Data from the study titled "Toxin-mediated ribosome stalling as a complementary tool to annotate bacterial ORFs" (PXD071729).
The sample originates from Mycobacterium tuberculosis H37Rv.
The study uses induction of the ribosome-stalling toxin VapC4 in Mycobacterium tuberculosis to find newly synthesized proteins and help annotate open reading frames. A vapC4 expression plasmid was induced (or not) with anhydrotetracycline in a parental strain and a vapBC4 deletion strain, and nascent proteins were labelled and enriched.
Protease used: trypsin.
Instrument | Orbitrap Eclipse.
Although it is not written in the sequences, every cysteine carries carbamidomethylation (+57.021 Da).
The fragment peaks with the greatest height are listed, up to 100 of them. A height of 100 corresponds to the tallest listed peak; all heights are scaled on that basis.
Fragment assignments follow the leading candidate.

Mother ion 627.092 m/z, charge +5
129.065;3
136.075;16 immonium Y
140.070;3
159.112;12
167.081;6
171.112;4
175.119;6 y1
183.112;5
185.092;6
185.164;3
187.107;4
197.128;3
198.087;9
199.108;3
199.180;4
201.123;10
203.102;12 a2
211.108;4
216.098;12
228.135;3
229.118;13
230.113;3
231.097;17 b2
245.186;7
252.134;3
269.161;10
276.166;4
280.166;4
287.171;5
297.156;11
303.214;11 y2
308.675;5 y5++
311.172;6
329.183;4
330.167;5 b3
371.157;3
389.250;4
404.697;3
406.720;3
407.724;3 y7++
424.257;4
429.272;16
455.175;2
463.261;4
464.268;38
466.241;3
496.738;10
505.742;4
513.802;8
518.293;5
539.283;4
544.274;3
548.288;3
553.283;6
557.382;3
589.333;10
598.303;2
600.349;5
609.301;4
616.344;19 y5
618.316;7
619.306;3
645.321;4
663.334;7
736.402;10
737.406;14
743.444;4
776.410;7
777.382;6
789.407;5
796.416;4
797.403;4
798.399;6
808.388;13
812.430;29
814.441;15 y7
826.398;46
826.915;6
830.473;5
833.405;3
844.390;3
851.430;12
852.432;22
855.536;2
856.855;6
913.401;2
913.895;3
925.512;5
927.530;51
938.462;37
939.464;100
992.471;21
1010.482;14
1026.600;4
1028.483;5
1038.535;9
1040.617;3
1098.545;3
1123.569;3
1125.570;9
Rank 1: TEVLCANCDSHLGHVFAGEGYPTPTDKR (about even)
Another precursor seems to contribute: GASVSDFAEITR [z=2] - 129.07 -> b2, 216.10 -> b3, 276.17 -> y2, 389.25 -> y3, 518.29 -> y4, 589.33 -> y5, 736.40 -> y6, 851.43 -> y7, 938.46 -> y8